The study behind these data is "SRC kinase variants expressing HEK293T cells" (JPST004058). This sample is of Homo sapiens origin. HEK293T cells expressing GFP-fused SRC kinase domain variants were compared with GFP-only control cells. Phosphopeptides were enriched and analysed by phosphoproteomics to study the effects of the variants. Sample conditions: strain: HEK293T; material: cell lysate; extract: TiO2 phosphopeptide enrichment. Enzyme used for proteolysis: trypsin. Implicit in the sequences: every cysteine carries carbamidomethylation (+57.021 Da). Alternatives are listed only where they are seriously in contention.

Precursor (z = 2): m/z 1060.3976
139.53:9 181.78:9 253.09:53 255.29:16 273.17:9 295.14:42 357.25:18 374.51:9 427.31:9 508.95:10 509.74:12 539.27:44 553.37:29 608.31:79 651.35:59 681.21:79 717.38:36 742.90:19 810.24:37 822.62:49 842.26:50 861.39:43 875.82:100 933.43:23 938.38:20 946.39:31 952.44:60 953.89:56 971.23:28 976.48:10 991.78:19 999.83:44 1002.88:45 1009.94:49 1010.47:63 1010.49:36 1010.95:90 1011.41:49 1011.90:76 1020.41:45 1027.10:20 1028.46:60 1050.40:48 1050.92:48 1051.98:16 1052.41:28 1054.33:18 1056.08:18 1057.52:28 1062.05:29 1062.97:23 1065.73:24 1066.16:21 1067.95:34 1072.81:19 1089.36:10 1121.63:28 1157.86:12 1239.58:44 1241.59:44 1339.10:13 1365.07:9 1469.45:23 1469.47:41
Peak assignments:
m/z 357.25: y3+
m/z 651.35: y5+
m/z 1002.88: y16++
m/z 810.24: b6+
m/z 1469.45: b12+
m/z 553.37: y5-H3PO4+
m/z 953.89: y16-H3PO4++
m/z 1011.41: p-H3PO4++
Peptide: DHANY[Phospho]EEDENGDIT[Phospho]PIK [strong, 90%]
Calculated monoisotopic mass: 2118.7820 Da; Precursor mass error: -0.7 ppm; Intensity explained: 14%; Backbone bonds with an ion: 4 of 16; Protein match: M-phase phosphoprotein 6 (MPHOSPH6, Q99547); Protein positions: 134-150; Organism: Homo sapiens; Neutral mass: 2118.781 Da; Stretches of unproven order: H2-E6, E7-D12, I13-T14, P15-K17